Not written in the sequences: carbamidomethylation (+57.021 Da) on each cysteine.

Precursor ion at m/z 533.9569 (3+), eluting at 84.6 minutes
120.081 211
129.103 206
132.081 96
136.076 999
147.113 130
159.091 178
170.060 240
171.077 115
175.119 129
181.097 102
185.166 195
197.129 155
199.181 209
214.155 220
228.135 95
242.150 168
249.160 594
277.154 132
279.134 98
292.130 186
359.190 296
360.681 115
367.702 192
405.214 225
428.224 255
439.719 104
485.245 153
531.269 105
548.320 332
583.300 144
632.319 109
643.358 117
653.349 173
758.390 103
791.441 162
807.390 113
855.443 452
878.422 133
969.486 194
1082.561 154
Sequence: LYQIINPDLM(+15.99)HVK (confidence 0.99)
PTMs: oxidation on M10 | Theoretical neutral mass: 1598.8490 Da | Error: -0.1 ppm | Share of listed intensity explained: 58% | Backbone bonds with an ion: 8 of 12 | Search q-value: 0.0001 | Organism: Saccharomyces cerevisiae | Precursor neutral mass: 1598.849 Da
Marked peaks: 147.113 (y1); 643.358 (y5); 758.390 (y6); 855.443 (y7); 428.224 (y7^2); 969.486 (y8); 485.245 (y8^2); 1082.561 (y9); 277.154 (b2); 405.214 (b3); 129.103 (y1-H2O); 791.441 (y7-CH4SO); 653.349 (y11-H2O^2); 249.160 (a2); 214.155 (internal-QI-CO); 228.135 (internal-IN); 242.150 (internal-QI); 292.130 (internal-YQ); 136.076 (imm. Y)

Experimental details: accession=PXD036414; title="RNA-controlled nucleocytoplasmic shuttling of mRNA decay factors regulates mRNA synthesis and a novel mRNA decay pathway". organism=Saccharomyces cerevisiae. Sample details: treatment: anti-FLAG pull-down (bait Xrn1-FLAG); extract: SDS-PAGE in-gel tryptic digest. Digestion protease: trypsin. The peptide ions were fragmented by HCD; the mass spectrometer was Q Exactive.